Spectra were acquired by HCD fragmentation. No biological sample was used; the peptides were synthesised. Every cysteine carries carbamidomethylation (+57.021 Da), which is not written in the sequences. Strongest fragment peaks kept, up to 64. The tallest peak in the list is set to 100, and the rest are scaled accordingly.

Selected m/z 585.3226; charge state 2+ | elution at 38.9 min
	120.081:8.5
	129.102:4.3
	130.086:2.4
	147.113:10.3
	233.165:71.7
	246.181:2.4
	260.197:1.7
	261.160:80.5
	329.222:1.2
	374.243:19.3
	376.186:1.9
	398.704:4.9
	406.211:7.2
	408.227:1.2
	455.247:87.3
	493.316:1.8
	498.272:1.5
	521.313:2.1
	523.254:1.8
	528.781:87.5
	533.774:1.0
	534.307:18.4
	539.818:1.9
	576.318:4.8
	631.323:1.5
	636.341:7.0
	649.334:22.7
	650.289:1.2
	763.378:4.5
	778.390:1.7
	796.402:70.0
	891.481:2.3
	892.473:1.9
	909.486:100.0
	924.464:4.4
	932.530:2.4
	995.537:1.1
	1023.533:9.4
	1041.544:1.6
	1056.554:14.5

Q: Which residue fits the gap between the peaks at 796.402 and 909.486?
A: The spacing of 113.084 matches leucine or isoleucine (L/I), whose residue mass is 113.084.

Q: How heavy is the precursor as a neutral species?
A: The calculation (m/z − 1.00728) × 2 returns 1168.631 Da.

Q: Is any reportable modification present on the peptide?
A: Nope.

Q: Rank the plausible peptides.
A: IFLFDKCVK (0.99)

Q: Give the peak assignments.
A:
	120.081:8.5 Imm-F
	129.102:4.3 y1-H2O+
	130.086:2.4 y1-NH3+
	147.113:10.3 y1+
	233.165:71.7 a2+
	246.181:2.4 y2+
	260.197:1.7 n/a
	261.160:80.5 b2+
	329.222:1.2 n/a
	374.243:19.3 b3+
	376.186:1.9 internal LFD
	398.704:4.9 y6++
	406.211:7.2 y3+
	408.227:1.2 internal FLF
	455.247:87.3 y7++
	493.316:1.8 a4+
	498.272:1.5 n/a
	521.313:2.1 b4+
	523.254:1.8 internal FLFD
	528.781:87.5 y8++
	533.774:1.0 n/a
	534.307:18.4 y4+
	539.818:1.9 n/a
	576.318:4.8 prec-H2O++
	631.323:1.5 y5-H2O+
	636.341:7.0 b5+
	649.334:22.7 y5+
	650.289:1.2 n/a
	763.378:4.5 n/a
	778.390:1.7 y6-H2O+
	796.402:70.0 y6+
	891.481:2.3 y7-H2O+
	892.473:1.9 n/a
	909.486:100.0 y7+
	924.464:4.4 b7+
	932.530:2.4 n/a
	995.537:1.1 a8+
	1023.533:9.4 b8+
	1041.544:1.6 n/a
	1056.554:14.5 y8+

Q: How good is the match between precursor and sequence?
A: Theoretical m/z = 585.3230, thus error = -0.7 ppm.